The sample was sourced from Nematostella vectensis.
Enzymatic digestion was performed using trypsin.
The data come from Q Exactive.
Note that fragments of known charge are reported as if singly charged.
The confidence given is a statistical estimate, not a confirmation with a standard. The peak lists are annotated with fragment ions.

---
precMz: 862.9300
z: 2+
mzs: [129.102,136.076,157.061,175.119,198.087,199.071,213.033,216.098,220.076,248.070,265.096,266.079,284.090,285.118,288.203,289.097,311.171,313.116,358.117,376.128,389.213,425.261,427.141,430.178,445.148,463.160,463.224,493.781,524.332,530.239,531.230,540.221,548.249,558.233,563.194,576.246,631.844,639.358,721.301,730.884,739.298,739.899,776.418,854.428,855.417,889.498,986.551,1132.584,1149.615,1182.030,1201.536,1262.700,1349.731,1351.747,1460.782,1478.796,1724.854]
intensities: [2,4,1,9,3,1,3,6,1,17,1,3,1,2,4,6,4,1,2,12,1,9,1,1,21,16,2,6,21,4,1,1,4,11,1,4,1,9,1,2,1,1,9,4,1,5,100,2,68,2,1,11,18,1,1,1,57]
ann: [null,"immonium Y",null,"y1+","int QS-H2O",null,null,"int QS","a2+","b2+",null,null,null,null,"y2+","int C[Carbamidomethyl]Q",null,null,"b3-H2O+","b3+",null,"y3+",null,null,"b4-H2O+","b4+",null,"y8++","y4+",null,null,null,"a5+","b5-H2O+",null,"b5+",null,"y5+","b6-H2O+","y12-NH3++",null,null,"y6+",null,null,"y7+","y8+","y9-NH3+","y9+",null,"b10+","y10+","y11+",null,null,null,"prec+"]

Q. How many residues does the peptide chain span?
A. Its length is 14 residues.

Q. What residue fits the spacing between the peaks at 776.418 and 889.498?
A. A difference of 113.080 is observed; it matches leucine or isoleucine (L/I), residue mass 113.084.

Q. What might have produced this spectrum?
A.
#1 SC[Carbamidomethyl]QSIYPLHDVHIR: 99%

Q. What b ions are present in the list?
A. b2, b3, b4, b5 and b10.